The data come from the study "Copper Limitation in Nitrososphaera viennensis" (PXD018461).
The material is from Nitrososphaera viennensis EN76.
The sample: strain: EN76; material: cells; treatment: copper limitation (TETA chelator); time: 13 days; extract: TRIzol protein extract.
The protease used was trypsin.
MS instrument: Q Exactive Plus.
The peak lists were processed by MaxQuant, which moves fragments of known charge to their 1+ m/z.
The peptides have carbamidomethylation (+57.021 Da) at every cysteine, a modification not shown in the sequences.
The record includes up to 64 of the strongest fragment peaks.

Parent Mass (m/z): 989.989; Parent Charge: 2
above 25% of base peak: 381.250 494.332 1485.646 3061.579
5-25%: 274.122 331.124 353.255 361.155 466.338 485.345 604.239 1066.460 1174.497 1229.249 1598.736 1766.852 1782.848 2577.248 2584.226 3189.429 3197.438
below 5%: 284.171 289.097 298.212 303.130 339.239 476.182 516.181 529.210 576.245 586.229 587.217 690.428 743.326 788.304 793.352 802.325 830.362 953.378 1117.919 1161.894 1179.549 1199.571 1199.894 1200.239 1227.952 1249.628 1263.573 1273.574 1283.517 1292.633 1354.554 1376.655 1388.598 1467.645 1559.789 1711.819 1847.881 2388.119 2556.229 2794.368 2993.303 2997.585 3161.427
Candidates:
1) PVAILPDVSEQHCIGCAL, 99%
Protein match: 4Fe-4S ferredoxin iron-sulfur binding domain protein (NVIE_020610, A0A060HLF0)
Position in protein: 2-19
Species: Nitrososphaera viennensis
Measured neutral mass: 1977.963 Da
Matched peaks: 1485.646 y13 | 381.250 b4 | 494.332 b5 | 274.122 int CI | 1598.736 y14 | 353.255 a4 | 466.338 a5 | 1174.497 y10 | 1782.848 y16 | 743.326 y13++ | 1711.819 y15 | 830.362 y7 | 1559.789 b14 | 289.097 int GCA | 1467.645 y13-H2O | 1273.574 y11 | 1847.881 b17 | 298.212 int AIL | 1388.598 y12